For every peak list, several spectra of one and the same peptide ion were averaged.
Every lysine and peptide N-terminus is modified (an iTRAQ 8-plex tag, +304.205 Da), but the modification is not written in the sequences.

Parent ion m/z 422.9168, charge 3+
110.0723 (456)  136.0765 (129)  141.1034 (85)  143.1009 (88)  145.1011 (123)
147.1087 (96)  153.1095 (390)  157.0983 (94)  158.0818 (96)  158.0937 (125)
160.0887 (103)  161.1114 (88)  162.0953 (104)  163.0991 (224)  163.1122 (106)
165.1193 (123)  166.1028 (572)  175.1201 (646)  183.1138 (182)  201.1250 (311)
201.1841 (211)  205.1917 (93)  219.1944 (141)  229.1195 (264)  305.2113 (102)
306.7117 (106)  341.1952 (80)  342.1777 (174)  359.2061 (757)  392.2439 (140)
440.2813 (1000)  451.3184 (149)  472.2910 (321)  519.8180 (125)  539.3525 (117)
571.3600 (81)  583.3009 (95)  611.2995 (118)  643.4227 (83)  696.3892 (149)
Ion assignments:
175.1201 → y1
359.2061 → y3
472.2910 → y4
571.3600 → y5
696.3892 → b3
158.0937 → y1-NH3
341.1952 → y3-H2O
342.1777 → y3-NH3
136.0765 → imm(Y)
305.2113 → tag ion
Proposed sequence: LDYVIPSR, 0.99
PTMs: only the fixed ones
Calculated monoisotopic mass: 1265.7286 Da
Intensity explained: 30%
Organism: Escherichia coli
Order not fixed by the main ion series: L1-Y3, P6-S7

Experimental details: Material from Escherichia coli was analysed. Fragmentation used: HCD.